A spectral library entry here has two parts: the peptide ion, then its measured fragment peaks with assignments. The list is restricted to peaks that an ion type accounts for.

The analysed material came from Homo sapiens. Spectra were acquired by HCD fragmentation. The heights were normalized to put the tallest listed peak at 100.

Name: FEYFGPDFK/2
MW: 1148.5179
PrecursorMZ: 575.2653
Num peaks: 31
102.055 5 Imm-E
120.081 100 Imm-F
127.087 2 internal GP-CO
129.102 14 y1-H2O
130.086 4 y1-NH3
136.076 24 Imm-Y
147.113 7 y1
155.081 3 internal GP
185.092 2 internal PD-CO
213.087 8 internal PD
249.123 51 a2
270.108 13 internal GPD
276.170 3 y2-H2O
277.118 33 b2
283.143 9 internal YF-CO
294.181 25 y2
311.138 3 internal YF
360.155 3 internal PDF
368.160 2 internal YFG
409.207 3 y3
417.176 10 internal FGPD
422.171 1 b3-H2O
440.180 3 b3
488.250 3 y4-H2O
506.260 14 y4
545.271 2 y5-H2O
563.281 35 y5
710.350 22 y6
873.412 25 y7
984.445 2 y8-H2O
1002.454 5 y8
Match confidence: 99%

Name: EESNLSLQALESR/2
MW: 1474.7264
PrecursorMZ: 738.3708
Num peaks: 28
101.071 6 Imm-Q
102.055 13 a1
173.128 17 internal LS-CO
175.119 11 y1
200.139 6 internal NL-CO
201.123 12 internal LS
202.081 21 internal SN
228.134 7 internal NL
231.096 26 a2
241.081 24 b2-H2O
259.091 14 b2
262.150 32 y2
315.165 8 internal SNL
328.113 11 b3-H2O
391.193 18 y3
442.156 11 b4-H2O
504.276 17 y4
555.240 18 b5-H2O
573.248 6 b5
575.312 32 y5
685.358 6 y6-H2O
686.342 9 y6-NH3
703.371 40 y6
816.454 37 y7
903.486 100 y8
1016.572 18 y9
1130.603 9 y10
1217.637 13 y11
Match confidence: 99%

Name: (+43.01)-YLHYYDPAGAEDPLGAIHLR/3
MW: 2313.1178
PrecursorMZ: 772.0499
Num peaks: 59
129.066 5 internal AG
136.076 3 Imm-Y
169.097 3 internal PA
175.119 10 y1
179.081 5 a1
183.149 16 internal PL-CO
185.092 4 internal DP-CO
201.087 5 internal AE
207.076 4 b1
211.144 6 internal PL
213.087 3 internal DP
226.118 7 internal PAG
227.066 4 internal ED-H2O
245.077 8 internal ED
251.150 5 internal LH
258.108 3 internal GAE
268.165 3 internal PLG
288.203 8 y2
297.155 3 internal PAGA
301.129 6 internal HY
316.114 5 internal AED
333.705 6 y6(2+)
339.202 4 internal PLGA
373.135 5 internal GAED
390.246 4 y7(2+)
408.235 7 y3-NH3
414.213 11 internal LHY
425.261 14 y3
429.223 5 a3
438.773 23 y8(2+)
457.218 32 b3
496.287 3 y9(2+)
498.215 16 b7(2+)
538.345 12 y4
541.224 9 internal PAGAED
562.245 6 b9(2+)
577.276 4 internal LHYY
579.219 15 internal HYYD
589.345 3 internal PLGAIH
592.287 3 a4
609.382 11 y5
620.281 22 b4
649.377 3 y6-NH3
666.403 71 y6
708.880 3 y14(2+)
779.487 27 y7
783.345 10 b5
859.513 6 y8-NH3
876.540 100 y8
898.371 64 b6
991.567 19 y9
995.420 3 b7
1066.458 6 b8
1120.609 8 y10
1123.483 13 b9
1191.648 3 y11
1194.517 4 b10
1248.666 9 y12
1438.588 6 b12
Match confidence: 99%

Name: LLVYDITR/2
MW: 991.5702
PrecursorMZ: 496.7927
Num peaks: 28
136.076 17 Imm-Y
158.092 3 y1-NH3
175.119 15 y1
185.165 6 internal LV-CO
187.144 4 internal IT-CO
199.180 99 a2
213.160 3 internal LV
215.139 2 internal IT
227.175 64 b2
235.144 11 internal VY-CO
259.140 7 y2-NH3
263.138 3 internal VY
276.167 4 y2
279.097 2 internal YD
326.244 4 b3
371.239 1 y3-H2O
372.224 2 y3-NH3
378.165 7 internal VYD
389.250 43 y3
487.252 3 y4-NH3
493.232 1 internal YDIT
504.277 31 y4
650.315 3 y5-NH3
667.341 74 y5
748.403 1 y6-H2O
749.385 2 y6-NH3
766.409 100 y6
879.491 11 y7
Match confidence: 99%